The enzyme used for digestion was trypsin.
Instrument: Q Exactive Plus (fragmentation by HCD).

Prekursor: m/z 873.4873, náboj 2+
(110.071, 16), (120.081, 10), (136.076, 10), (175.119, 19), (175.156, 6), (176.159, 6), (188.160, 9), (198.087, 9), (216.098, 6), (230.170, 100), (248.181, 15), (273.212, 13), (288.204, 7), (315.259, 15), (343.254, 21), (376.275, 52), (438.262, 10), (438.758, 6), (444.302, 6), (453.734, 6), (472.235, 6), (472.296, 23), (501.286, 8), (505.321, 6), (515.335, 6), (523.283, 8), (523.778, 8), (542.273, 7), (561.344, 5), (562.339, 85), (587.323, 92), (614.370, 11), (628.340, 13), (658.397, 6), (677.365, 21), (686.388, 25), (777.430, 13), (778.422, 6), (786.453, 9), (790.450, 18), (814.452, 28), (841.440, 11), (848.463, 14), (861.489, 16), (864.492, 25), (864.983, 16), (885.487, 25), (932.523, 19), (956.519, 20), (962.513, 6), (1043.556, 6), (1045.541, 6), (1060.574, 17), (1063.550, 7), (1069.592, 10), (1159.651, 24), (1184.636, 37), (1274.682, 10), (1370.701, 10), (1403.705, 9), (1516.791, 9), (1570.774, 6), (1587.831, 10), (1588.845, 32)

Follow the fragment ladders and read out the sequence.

The 2+ precursor at m/z 873.4873 corresponds to a neutral mass of 1744.960 Da.

y ions read from the C-terminal end; the starting point is water plus a proton (19.018):
y1 376.275: +357.257 = K(+229.16)
y2 505.321: +129.046 = E
y3 562.339: +57.018 = G
y4 677.365: +115.026 = D
y5 790.450: +113.085 = L/I
y6 861.489: +71.039 = A
y7 932.523: +71.034 = A
y8 1060.574: +128.051 = Q
y9 1159.651: +99.077 = V
y10 1274.682: +115.031 = D
y11 1403.705: +129.023 = E
Step from the final y ion to the whole peptide (MH+): 342.26 = L/I with the terminal +229.16

The b series is read from the N-terminus and starts from a proton (1.007):
b1 343.254: +342.247 = L/I with the terminal +229.16
b2 472.296: +129.042 = E
b3 587.323: +115.027 = D
b4 686.388: +99.065 = V
b5 814.452: +128.064 = Q
b6 885.487: +71.035 = A
b7 956.519: +71.032 = A
b9 1184.636: +228.117 = perhaps D + L/I, or E + V (order unknown)
b? 1370.701: +186.065 = perhaps W, or A + D, or E + G (order unknown)
Delta mass, final b ion to full peptide (MH+ minus water): 357.26 = K(+229.16)

Sequence matched: (tmt)-LEDVQAALDGEK(tmt) (theoretical mass 1744.961 Da). The masses do not tell L from I, so that choice is not read from the ladders.

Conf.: very high
Peak identities:
tag ion 230.170
a1 315.259
b1 343.254
y1 376.275
a2 444.302
b2 472.296
y2 505.321
y3 562.339
b3 587.323
a4 658.397
y4 677.365
b4 686.388
a5 786.453
y5 790.450
b5 814.452
y6 861.489
prec-17^2 864.983
b6 885.487
y7 932.523
b7 956.519
y8-17 1043.556
y8 1060.574
y9 1159.651
b9 1184.636
y10 1274.682
b11 1370.701
y11 1403.705